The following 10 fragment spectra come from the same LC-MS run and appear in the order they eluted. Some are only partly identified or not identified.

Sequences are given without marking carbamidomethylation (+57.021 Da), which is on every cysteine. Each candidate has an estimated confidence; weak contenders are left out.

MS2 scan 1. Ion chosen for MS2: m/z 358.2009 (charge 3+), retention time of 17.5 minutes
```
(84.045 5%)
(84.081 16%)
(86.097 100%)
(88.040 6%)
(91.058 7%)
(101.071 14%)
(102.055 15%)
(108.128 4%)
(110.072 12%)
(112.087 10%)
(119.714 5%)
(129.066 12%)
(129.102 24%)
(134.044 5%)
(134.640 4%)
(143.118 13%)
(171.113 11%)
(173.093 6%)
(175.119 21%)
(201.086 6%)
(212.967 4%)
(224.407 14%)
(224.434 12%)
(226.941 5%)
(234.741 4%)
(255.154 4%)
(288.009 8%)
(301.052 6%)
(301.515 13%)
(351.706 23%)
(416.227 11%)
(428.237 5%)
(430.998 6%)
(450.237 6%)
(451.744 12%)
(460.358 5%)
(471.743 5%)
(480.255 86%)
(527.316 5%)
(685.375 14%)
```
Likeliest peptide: LGAEGTVNRR - high, 95%
Elemental formula: C43H77N17O15
Intensity explained: 68%
Backbone bonds with an ion: 5 of 9
Peak assignments:
```
(84.045 5%) "immonium E-H2O"
(84.081 16%) "none"
(86.097 100%) "immonium L/I"
(88.040 6%) "none"
(91.058 7%) "none"
(101.071 14%) "internal-GA-CO"
(102.055 15%) "immonium E"
(108.128 4%) "none"
(110.072 12%) "none"
(112.087 10%) "immonium R-NH3"
(119.714 5%) "none"
(129.066 12%) "internal-GA"
(129.102 24%) "none"
(134.044 5%) "none"
(134.640 4%) "none"
(143.118 13%) "a2"
(171.113 11%) "b2"
(173.093 6%) "internal-AE-CO"
(175.119 21%) "y1"
(201.086 6%) "internal-AE"
(212.967 4%) "none"
(224.407 14%) "none"
(224.434 12%) "none"
(226.941 5%) "none"
(234.741 4%) "none"
(255.154 4%) "none"
(288.009 8%) "none"
(301.052 6%) "none"
(301.515 13%) "none"
(351.706 23%) "y6 2+"
(416.227 11%) "y7 2+"
(428.237 5%) "y3-NH3"
(430.998 6%) "none"
(450.237 6%) "none"
(451.744 12%) "y8 2+"
(460.358 5%) "none"
(471.743 5%) "y9-NH3 2+"
(480.255 86%) "y9 2+"
(527.316 5%) "none"
(685.375 14%) "y6-NH3"
```

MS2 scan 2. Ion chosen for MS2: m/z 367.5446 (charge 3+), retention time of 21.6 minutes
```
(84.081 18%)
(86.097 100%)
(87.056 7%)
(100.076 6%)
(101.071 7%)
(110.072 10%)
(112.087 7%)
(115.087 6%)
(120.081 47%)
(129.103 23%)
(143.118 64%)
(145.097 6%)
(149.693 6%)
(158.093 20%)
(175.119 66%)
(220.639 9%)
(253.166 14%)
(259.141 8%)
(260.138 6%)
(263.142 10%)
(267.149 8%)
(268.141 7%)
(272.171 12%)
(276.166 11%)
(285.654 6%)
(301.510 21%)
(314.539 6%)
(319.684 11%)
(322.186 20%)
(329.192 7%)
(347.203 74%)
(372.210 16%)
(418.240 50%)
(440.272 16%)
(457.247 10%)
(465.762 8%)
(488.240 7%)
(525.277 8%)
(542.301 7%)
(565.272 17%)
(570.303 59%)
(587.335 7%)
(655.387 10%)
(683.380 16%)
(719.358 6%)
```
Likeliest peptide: no confident match

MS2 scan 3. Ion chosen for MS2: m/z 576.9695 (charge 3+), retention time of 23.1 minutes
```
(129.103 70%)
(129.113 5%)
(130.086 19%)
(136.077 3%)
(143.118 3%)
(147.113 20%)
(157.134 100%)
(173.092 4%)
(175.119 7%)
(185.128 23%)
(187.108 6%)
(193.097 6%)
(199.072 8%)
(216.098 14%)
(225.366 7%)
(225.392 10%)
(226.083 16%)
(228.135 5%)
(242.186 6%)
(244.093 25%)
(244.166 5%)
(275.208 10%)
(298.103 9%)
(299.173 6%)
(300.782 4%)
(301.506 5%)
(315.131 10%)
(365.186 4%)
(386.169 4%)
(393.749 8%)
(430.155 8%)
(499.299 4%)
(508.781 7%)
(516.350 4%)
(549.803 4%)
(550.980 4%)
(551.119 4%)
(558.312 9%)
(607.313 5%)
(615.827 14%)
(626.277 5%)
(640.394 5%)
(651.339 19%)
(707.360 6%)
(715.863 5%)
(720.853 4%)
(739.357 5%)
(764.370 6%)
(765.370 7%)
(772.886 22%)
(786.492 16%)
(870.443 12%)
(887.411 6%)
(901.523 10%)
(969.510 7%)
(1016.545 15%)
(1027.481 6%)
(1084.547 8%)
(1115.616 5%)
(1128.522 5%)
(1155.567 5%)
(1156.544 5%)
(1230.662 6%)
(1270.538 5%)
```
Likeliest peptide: no reliable match

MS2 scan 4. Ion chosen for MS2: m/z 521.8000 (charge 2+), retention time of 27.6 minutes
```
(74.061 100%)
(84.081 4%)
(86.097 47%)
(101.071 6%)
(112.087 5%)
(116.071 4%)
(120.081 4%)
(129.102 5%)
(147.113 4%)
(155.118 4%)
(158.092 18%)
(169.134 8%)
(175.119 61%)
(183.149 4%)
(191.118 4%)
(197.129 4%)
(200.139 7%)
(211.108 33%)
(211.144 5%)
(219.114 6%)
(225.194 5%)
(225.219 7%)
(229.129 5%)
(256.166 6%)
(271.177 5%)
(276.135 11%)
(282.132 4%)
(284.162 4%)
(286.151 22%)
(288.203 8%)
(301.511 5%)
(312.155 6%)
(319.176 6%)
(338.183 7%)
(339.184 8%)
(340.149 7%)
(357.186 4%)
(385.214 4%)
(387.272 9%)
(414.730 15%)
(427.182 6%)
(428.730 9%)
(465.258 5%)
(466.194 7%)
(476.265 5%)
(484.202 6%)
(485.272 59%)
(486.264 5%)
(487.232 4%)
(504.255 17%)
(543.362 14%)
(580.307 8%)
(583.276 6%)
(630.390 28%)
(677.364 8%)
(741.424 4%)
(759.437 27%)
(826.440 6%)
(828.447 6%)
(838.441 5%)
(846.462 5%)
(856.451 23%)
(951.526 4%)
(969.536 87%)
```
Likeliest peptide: unassigned

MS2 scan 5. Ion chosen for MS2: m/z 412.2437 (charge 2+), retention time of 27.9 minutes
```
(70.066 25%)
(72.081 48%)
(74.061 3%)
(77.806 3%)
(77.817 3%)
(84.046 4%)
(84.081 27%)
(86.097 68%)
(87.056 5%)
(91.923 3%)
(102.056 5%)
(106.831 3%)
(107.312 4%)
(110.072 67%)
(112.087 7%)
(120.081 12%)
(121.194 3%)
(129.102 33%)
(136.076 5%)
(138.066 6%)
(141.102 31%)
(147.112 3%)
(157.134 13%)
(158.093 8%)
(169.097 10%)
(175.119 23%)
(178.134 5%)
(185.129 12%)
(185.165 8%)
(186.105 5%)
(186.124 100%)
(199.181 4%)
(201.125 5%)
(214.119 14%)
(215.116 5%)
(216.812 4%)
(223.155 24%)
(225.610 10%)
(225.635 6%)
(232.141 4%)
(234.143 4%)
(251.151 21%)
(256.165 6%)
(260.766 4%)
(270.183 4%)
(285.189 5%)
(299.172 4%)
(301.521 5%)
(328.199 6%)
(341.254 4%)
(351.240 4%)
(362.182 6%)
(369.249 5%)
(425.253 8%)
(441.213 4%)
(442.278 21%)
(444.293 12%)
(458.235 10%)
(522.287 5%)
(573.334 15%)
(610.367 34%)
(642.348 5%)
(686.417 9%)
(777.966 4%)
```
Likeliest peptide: HLEVLGR - high, 85%; or something else - very low, 15%
Elemental formula: C36H62N12O10
Intensity explained: 40%
Backbone bonds with an ion: 5 of 6
Protein: Putative gluconeogenesis factor (yvcK, A0ABY6I6M7)
Position in protein: 267-273
Species: Streptomyces peucetius
Peak assignments:
```
(70.066 25%) "none"
(72.081 48%) "immonium V"
(74.061 3%) "none"
(77.806 3%) "none"
(77.817 3%) "none"
(84.046 4%) "immonium E-H2O"
(84.081 27%) "none"
(86.097 68%) "immonium L/I"
(87.056 5%) "none"
(91.923 3%) "none"
(102.056 5%) "immonium E"
(106.831 3%) "none"
(107.312 4%) "none"
(110.072 67%) "immonium H"
(112.087 7%) "immonium R-NH3"
(120.081 12%) "none"
(121.194 3%) "none"
(129.102 33%) "none"
(136.076 5%) "none"
(138.066 6%) "none"
(141.102 31%) "none"
(147.112 3%) "none"
(157.134 13%) "none"
(158.093 8%) "y1-NH3"
(169.097 10%) "none"
(175.119 23%) "y1"
(178.134 5%) "none"
(185.129 12%) "none"
(185.165 8%) "none"
(186.105 5%) "none"
(186.124 100%) "none"
(199.181 4%) "none"
(201.125 5%) "none"
(214.119 14%) "none"
(215.116 5%) "y2-NH3"
(216.812 4%) "none"
(223.155 24%) "a2"
(225.610 10%) "none"
(225.635 6%) "none"
(232.141 4%) "y2"
(234.143 4%) "none"
(251.151 21%) "b2"
(256.165 6%) "none"
(260.766 4%) "none"
(270.183 4%) "internal-VLG"
(285.189 5%) "none"
(299.172 4%) "none"
(301.521 5%) "none"
(328.199 6%) "y3-NH3"
(341.254 4%) "none"
(351.240 4%) "none"
(362.182 6%) "b3-H2O"
(369.249 5%) "none"
(425.253 8%) "none"
(441.213 4%) "none"
(442.278 21%) "none"
(444.293 12%) "y4"
(458.235 10%) "none"
(522.287 5%) "none"
(573.334 15%) "y5"
(610.367 34%) "none"
(642.348 5%) "none"
(686.417 9%) "y6"
(777.966 4%) "none"
```

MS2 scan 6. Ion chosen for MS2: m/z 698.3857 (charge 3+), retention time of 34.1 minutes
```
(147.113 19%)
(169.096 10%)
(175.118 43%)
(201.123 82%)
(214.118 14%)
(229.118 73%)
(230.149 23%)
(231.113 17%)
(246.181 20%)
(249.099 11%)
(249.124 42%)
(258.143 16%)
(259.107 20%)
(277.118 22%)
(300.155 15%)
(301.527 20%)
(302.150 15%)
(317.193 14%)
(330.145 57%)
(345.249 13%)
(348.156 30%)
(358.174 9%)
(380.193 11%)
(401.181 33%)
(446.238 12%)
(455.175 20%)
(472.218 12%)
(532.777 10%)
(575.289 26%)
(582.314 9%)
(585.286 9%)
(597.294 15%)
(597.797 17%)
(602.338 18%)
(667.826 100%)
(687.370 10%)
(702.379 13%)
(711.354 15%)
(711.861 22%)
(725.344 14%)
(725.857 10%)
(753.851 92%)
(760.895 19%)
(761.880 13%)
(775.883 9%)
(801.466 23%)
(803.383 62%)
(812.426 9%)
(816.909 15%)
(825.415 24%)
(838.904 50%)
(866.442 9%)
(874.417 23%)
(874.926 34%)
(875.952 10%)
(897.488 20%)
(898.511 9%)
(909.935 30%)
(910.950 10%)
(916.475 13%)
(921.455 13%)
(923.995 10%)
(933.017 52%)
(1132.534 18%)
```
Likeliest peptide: VEAGAEIREHTVVGSNVVVK - moderate, 80%; or something else - very low, 20%
Peak assignments:
```
(147.113 19%) "y1"
(169.096 10%) "none"
(175.118 43%) "none"
(201.123 82%) "a2"
(214.118 14%) "none"
(229.118 73%) "b2"
(230.149 23%) "none"
(231.113 17%) "none"
(246.181 20%) "y2"
(249.099 11%) "none"
(249.124 42%) "none"
(258.143 16%) "none"
(259.107 20%) "none"
(277.118 22%) "none"
(300.155 15%) "b3"
(301.527 20%) "none"
(302.150 15%) "none"
(317.193 14%) "none"
(330.145 57%) "none"
(345.249 13%) "y3"
(348.156 30%) "none"
(358.174 9%) "internal-VGSN"
(380.193 11%) "none"
(401.181 33%) "none"
(446.238 12%) "none"
(455.175 20%) "none"
(472.218 12%) "none"
(532.777 10%) "none"
(575.289 26%) "none"
(582.314 9%) "none"
(585.286 9%) "none"
(597.294 15%) "b11 2+"
(597.797 17%) "b11 2+ 13C"
(602.338 18%) "none"
(667.826 100%) "none"
(687.370 10%) "none"
(702.379 13%) "none"
(711.354 15%) "none"
(711.861 22%) "none"
(725.344 14%) "none"
(725.857 10%) "none"
(753.851 92%) "none"
(760.895 19%) "none"
(761.880 13%) "none"
(775.883 9%) "none"
(801.466 23%) "none"
(803.383 62%) "none"
(812.426 9%) "none"
(816.909 15%) "b16-NH3 2+"
(825.415 24%) "b16 2+"
(838.904 50%) "none"
(866.442 9%) "b17-NH3 2+"
(874.417 23%) "none"
(874.926 34%) "none"
(875.952 10%) "none"
(897.488 20%) "y17 2+"
(898.511 9%) "none"
(909.935 30%) "none"
(910.950 10%) "none"
(916.475 13%) "none"
(921.455 13%) "none"
(923.995 10%) "none"
(933.017 52%) "y18 2+"
(1132.534 18%) "none"
```

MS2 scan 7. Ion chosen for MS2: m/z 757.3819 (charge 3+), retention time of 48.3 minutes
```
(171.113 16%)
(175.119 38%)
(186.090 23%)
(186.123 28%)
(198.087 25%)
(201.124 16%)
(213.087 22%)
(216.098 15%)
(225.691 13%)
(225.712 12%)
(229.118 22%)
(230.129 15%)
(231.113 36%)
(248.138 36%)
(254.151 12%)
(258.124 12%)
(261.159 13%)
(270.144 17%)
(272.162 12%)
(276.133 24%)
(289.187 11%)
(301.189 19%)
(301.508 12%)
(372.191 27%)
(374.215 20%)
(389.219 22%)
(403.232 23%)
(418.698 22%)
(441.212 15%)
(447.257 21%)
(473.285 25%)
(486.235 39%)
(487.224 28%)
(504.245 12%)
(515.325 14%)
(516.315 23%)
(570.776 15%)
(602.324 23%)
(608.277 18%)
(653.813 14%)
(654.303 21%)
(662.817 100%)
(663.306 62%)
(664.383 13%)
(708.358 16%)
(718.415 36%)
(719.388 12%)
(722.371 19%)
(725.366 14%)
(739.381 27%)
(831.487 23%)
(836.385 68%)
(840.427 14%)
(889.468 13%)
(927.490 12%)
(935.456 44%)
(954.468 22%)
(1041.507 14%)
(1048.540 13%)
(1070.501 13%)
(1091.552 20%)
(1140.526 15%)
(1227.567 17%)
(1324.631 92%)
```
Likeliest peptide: unidentified

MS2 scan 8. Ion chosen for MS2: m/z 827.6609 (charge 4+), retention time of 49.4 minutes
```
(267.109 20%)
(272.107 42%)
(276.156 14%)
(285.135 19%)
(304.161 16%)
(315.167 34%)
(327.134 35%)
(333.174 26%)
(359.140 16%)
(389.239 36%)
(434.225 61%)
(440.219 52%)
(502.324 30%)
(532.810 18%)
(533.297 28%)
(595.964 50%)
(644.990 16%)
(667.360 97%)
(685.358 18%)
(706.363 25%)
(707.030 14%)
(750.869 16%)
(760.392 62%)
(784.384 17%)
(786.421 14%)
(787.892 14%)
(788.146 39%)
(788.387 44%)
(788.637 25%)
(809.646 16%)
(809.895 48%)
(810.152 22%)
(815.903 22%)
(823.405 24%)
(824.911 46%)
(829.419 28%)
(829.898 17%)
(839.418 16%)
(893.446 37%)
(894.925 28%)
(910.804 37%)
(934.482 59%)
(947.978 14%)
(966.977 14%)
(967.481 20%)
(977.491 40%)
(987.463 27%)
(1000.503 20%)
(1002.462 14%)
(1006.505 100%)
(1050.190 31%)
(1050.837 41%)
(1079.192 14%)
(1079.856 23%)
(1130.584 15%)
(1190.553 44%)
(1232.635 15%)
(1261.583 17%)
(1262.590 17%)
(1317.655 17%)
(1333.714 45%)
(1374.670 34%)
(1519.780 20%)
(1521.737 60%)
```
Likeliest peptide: unidentified

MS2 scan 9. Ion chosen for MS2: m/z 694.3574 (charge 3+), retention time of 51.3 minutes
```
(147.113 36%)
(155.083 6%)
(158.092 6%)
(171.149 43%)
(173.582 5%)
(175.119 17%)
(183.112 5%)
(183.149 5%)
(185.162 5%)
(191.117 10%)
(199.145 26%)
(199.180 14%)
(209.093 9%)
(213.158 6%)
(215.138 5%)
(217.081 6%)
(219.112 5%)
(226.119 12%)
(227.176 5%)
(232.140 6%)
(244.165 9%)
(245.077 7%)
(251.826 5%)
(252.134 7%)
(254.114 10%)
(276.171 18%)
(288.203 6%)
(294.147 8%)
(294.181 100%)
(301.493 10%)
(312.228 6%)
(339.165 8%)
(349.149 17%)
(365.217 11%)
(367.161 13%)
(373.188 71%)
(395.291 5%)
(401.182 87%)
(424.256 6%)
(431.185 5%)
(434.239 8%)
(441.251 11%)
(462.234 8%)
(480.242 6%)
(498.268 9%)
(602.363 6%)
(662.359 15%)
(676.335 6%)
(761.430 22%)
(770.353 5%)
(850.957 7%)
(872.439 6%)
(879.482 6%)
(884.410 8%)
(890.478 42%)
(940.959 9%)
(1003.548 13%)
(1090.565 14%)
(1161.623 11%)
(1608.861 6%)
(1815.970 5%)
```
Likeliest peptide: none found

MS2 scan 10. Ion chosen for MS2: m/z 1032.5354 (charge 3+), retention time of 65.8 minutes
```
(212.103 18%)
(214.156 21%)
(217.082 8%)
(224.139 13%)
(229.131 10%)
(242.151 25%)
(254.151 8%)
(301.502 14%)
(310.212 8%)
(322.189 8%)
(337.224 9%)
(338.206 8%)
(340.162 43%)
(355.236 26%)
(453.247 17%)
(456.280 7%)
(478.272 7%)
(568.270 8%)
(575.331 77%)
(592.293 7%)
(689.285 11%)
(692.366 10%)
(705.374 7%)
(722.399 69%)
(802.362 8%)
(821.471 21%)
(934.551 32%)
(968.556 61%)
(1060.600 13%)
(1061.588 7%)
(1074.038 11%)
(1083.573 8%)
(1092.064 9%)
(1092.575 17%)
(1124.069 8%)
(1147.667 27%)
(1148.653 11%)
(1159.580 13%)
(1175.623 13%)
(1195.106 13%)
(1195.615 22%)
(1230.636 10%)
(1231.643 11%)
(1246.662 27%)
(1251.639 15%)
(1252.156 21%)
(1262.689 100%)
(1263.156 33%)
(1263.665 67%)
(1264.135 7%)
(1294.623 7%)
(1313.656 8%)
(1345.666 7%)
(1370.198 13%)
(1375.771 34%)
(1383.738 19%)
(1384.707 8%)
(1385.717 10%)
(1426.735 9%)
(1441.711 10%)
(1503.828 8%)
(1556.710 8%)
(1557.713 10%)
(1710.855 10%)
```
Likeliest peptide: none found
Seems to contain ions of: SDFPNQINNVLVFPGVFR (2+, m/z 1032.04): 322.19 y2 | 575.33 y5 | 689.29 b6 | 722.40 y6 | 821.47 y7 | 934.55 y8 | 1147.67 y10

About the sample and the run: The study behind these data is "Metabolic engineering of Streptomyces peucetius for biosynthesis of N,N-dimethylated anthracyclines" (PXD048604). Species sampled: Streptomyces peucetius subsp. caesius. Protease: trypsin. Mass spectrometer Q Exactive HF, fragmentation HCD.